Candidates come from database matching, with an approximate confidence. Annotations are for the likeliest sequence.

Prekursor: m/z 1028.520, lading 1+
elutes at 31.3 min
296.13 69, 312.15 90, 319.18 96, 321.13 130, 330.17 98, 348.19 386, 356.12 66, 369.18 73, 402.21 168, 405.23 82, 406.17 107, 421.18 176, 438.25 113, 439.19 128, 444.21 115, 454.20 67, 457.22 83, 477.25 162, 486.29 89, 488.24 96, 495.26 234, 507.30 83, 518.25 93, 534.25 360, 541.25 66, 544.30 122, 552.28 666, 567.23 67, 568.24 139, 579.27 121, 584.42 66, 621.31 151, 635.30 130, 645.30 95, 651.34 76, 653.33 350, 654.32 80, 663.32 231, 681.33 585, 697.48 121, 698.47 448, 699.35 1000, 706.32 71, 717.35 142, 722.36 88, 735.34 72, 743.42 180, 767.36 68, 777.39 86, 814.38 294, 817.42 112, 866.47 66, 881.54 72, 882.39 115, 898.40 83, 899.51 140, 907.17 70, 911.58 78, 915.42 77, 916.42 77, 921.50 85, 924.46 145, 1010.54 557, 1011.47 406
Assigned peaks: y6 (699.35), y5 (552.28), b6 (681.33), p-NH3 (1011.47), y3 (348.19), b5 (534.25), a6 (653.33), y7 (814.38), y4 (495.26), b6-H2O (663.32), internal TDFG (421.18), b4 (477.25), internal FGFS (439.19), b8 (882.39), internal GFSN (406.17), b3 (330.17), y8-NH3 (898.40), a6 isotope (654.32), y8 (915.42), y8 isotope (916.42)
Proposed peptide: LTDFGFSNK
How sure: 0.99
Mods: none
Theoretical neutral mass: 1027.4975 Da
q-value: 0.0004
Taxon: Homo sapiens
Measured neutral mass: 1027.513 Da

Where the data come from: The sample was taken from Homo sapiens. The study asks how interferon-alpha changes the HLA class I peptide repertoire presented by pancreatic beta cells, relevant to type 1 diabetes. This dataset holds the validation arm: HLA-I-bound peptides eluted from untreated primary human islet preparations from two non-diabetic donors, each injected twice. Sample details: material: pancreatic islets; clinical group: non-diabetic donor; treatment: none (untreated); extract: HLA class I-bound peptides (W6/32 immunoprecipitation). Measurement was carried out with no protease digestion. Spectra from timsTOF SCP.